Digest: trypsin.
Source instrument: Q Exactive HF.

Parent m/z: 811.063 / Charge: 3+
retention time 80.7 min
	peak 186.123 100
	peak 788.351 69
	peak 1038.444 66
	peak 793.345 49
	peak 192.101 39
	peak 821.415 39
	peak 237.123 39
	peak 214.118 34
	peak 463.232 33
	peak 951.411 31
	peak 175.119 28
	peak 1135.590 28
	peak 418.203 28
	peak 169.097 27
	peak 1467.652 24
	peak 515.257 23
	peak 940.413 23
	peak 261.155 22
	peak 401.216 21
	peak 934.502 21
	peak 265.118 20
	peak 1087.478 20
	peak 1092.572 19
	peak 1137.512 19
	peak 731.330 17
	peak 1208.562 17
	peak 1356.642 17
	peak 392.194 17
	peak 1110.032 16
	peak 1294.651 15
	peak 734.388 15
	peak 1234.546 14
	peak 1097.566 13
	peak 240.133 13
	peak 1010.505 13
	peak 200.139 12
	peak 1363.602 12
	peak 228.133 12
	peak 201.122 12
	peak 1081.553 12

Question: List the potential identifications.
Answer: {"NVTALNITHGAMAVSYGSENPER": "99%"}

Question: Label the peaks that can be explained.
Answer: 175.119 is y1; 186.123 is a2; 200.139 is internal-LN-CO; 201.122 is internal-VT; 214.118 is b2; 228.133 is internal-LN; 401.216 is y3; 515.257 is y4; 731.330 is y6; 788.351 is y7; 951.411 is y8; 1038.444 is y9; 1092.572 is b11; 1137.512 is y10; 1208.562 is y11; 1294.651 is b13; 1467.652 is y14